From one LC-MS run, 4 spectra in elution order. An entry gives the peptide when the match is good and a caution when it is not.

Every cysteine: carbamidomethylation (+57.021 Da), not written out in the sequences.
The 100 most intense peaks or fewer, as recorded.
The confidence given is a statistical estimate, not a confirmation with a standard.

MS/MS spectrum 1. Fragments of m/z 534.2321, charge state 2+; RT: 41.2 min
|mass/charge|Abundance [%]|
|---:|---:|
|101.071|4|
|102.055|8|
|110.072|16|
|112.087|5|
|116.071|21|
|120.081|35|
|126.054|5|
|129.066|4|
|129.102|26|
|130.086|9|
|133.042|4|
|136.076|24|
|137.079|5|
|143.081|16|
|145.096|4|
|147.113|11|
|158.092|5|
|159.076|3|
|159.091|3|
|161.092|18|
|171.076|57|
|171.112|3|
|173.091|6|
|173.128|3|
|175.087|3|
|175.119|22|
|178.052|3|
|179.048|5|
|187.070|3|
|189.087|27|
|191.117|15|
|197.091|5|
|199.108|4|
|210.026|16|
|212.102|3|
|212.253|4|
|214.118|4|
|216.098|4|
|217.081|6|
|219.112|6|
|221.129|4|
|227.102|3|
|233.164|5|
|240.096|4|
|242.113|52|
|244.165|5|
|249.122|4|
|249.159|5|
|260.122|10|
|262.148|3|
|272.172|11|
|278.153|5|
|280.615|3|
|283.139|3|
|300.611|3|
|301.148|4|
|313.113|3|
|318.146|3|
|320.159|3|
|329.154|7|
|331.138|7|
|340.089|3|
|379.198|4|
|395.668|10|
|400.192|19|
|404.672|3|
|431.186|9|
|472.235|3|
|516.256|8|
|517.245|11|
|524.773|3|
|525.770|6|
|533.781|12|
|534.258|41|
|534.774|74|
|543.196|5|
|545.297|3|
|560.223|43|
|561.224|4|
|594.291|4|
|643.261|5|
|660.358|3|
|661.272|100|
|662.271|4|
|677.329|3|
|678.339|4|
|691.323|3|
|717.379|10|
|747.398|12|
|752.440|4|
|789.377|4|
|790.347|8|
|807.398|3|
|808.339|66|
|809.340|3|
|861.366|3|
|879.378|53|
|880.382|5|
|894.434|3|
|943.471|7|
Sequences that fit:
1) STAFTCAN(-nh3)GR (prob. 70%)
Peak identities: {"112.09": "imm. R-NH3", "120.08": "imm. F", "133.04": "imm. C(cam)", "145.10": "int TA-CO", "158.09": "y1-NH3", "161.09": "a2", "171.08": "b2-H2O", "173.09": "int TA", "175.12": "y1", "189.09": "b2", "191.12": "int AF-CO", "219.11": "int AF", "221.13": "int FT-CO", "242.11": "b3-H2O", "249.12": "int FT", "260.12": "b3", "280.62": "y5^2", "320.16": "int TAF", "329.15": "y3", "331.14": "y6^2", "395.67": "y7-H2O^2", "400.19": "y4", "404.67": "y7^2", "431.19": "y8-H2O^2", "543.20": "y5-NH3", "560.22": "y5", "561.22": "y5 M+1", "643.26": "y6-H2O", "661.27": "y6", "662.27": "y6 M+1", "808.34": "y7", "809.34": "y7 M+1", "861.37": "y8-H2O", "879.38": "y8", "880.38": "y8 M+1"}

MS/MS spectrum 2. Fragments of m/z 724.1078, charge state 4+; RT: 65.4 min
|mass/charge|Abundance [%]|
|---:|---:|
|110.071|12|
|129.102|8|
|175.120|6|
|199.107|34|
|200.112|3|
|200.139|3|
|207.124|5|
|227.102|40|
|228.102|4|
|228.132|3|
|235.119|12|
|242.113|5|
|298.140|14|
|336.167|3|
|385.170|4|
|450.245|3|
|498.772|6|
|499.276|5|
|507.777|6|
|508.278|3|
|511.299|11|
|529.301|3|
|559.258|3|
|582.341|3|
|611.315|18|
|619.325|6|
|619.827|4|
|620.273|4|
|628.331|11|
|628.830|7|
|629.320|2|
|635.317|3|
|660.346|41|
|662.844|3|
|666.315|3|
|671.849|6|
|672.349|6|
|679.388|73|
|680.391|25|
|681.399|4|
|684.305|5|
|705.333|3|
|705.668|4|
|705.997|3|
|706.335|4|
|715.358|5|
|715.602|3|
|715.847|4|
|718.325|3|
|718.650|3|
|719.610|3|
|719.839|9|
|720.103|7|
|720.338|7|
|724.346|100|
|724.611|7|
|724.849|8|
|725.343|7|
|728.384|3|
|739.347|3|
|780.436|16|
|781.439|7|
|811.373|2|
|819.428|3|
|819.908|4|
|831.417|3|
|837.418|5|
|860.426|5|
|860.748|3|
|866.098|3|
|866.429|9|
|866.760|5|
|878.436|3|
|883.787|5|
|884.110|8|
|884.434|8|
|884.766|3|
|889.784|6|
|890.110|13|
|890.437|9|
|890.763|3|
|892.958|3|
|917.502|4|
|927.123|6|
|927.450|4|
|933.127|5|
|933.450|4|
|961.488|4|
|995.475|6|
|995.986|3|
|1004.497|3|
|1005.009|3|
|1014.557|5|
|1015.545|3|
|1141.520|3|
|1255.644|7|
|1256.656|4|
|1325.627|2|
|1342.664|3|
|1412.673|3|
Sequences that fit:
1) PEASGTTELSHEQALSPGSPHTPAPPAAR (prob. 99%)
Monoisotopic mass: 2892.4002 Da
Explained intensity: 55%
Order not shown by the fragments: P1-E2, G5-L9, S10-E12, P17-S19, P25-A28
Peak identities: {"110.07": "imm. H", "175.12": "y1", "199.11": "a2", "200.11": "a2 M+1", "207.12": "int PH-CO", "227.10": "b2", "235.12": "int PH", "242.11": "int SPG", "298.14": "b3", "336.17": "int PHT", "385.17": "b4", "450.25": "y9-H2O^2", "498.77": "y10-H2O^2", "499.28": "y10-H2O^2 M+1", "507.78": "y10^2", "508.28": "y10^2 M+1", "511.30": "y5", "582.34": "y6", "619.33": "y13-H2O^2", "619.83": "y13-H2O^2 M+1", "620.27": "b12^2", "628.33": "y13^2", "628.83": "y13^2 M+1", "662.84": "y14-H2O^2", "671.85": "y14^2", "672.35": "y14^2 M+1", "679.39": "y7", "680.39": "y7 M+1", "681.40": "y7 M+2", "684.31": "b13^2", "705.33": "b21^3", "705.67": "b21^3 M+1", "706.00": "b21^3 M+2", "706.34": "b21^3 M+3", "719.61": "parent-H2O^4", "719.84": "b14^2", "720.34": "b14^2 M+1", "728.38": "y15^2", "780.44": "y8", "781.44": "y8 M+1", "811.37": "b16-NH3^2", "819.43": "y17-NH3^2", "866.10": "y26^3", "866.43": "y26^3 M+1", "866.76": "y26^3 M+2", "889.78": "y27^3", "917.50": "y9", "1004.50": "y20^2", "1014.56": "y10", "1255.64": "y13", "1256.66": "y13 M+1", "1325.63": "y27-NH3^2", "1342.66": "y14"}

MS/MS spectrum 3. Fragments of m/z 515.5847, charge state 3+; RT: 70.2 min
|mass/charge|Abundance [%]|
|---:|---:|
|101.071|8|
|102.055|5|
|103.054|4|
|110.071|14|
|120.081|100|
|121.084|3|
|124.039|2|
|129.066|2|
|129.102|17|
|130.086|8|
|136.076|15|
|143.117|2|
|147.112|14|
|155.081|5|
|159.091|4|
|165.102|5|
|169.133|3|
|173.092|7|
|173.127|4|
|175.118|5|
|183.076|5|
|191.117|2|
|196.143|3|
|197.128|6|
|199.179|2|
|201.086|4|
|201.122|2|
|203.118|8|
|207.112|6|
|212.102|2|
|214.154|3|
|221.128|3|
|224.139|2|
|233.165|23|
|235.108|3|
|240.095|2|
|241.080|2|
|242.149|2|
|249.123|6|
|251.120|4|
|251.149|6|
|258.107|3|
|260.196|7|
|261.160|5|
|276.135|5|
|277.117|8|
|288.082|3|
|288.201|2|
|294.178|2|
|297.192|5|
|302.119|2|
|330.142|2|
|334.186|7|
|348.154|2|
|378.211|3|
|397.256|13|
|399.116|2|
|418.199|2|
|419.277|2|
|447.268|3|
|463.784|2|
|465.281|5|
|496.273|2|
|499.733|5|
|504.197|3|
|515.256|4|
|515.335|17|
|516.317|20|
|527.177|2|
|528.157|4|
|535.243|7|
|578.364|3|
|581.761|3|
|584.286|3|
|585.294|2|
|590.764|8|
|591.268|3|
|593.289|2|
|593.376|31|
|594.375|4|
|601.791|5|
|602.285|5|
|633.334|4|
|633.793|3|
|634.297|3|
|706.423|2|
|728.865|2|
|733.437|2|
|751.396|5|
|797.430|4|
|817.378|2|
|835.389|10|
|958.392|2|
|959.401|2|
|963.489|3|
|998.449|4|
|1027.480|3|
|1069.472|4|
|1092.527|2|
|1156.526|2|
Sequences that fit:
1) LFQEDN(deam)GM(ox)PVHLK (prob. 95%)
Monoisotopic mass: 1543.7341 Da
Explained intensity: 53%
Order not shown by the fragments: L1-F2, D5-N6, G7-M8, P9-V10
Peak identities: {"101.07": "imm. Q", "102.06": "imm. E", "110.07": "imm. H", "120.08": "imm. F", "121.08": "imm. F M+1", "129.10": "y1-H2O", "130.09": "y1-NH3", "147.11": "y1", "169.13": "int PV-CO", "197.13": "int PV", "233.17": "a2", "240.10": "int QE-H2O", "251.15": "int HL", "258.11": "int QE", "260.20": "y2", "261.16": "b2", "276.14": "int FQ", "288.08": "int DN(deam)G", "297.19": "y5^2", "334.19": "int PVH", "397.26": "y3", "447.27": "int PVHL", "593.38": "y5", "594.38": "y5 M+1", "633.79": "y11-H2O^2", "634.30": "y11-H2O^2 M+1", "733.44": "y7-CH4SO", "797.43": "y7", "963.49": "y9-CH4SO", "1027.48": "y9", "1092.53": "y10-CH4SO", "1156.53": "y10"}

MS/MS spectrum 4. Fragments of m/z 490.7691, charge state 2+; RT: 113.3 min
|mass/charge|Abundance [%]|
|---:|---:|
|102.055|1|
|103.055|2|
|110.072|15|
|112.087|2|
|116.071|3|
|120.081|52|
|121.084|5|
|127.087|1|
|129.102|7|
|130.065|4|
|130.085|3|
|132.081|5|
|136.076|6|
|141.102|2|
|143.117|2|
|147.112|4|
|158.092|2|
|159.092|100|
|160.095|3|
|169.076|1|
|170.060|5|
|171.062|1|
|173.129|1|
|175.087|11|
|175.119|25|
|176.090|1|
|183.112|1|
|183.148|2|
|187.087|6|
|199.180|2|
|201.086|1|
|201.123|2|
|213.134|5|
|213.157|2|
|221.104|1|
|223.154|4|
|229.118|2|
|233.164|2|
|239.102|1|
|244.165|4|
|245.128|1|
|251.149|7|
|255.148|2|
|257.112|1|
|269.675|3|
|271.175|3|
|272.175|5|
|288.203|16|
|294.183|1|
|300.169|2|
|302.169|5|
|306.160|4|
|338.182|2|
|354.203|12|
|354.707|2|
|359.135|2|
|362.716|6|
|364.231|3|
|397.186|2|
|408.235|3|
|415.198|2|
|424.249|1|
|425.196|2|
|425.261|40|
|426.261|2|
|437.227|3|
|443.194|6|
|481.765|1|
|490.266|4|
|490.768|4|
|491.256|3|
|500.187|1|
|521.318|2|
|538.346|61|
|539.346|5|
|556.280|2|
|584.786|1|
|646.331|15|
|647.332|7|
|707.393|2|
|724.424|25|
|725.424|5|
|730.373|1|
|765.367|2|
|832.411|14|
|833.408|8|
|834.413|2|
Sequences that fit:
1) (fo)-DLWLHIR (prob. 85%)
Monoisotopic mass: 979.5240 Da
Explained intensity: 62%
Order not shown by the fragments: D1-L2
Peak identities: {"110.07": "imm. H", "112.09": "imm. R-NH3", "158.09": "y1-NH3", "159.09": "imm. W", "160.10": "imm. W M+1", "175.12": "y1", "223.15": "int LH-CO", "229.12": "a2", "239.10": "b2-H2O", "251.15": "int LH", "257.11": "b2", "269.68": "y4^2", "271.18": "y2-NH3", "272.18": "int LW-CO", "288.20": "y2", "300.17": "int LW", "354.20": "y5-NH3^2", "354.71": "y5-NH3^2 M+1", "362.72": "y5^2", "364.23": "int LHI", "408.24": "y3-NH3", "415.20": "a3", "425.26": "y3", "426.26": "y3 M+1", "437.23": "int WLH", "443.19": "b3", "481.77": "parent-H2O^2", "490.77": "parent^2", "521.32": "y4-NH3", "538.35": "y4", "539.35": "y4 M+1", "556.28": "b4", "707.39": "y5-NH3", "724.42": "y5", "725.42": "y5 M+1"}

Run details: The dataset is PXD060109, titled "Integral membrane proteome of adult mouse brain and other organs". The sample was taken from Mus musculus. Sample conditions: genotype: wild type; material: kidney; extract: integral membrane fraction (carbonate-extracted); time: adult. The protease used was trypsin.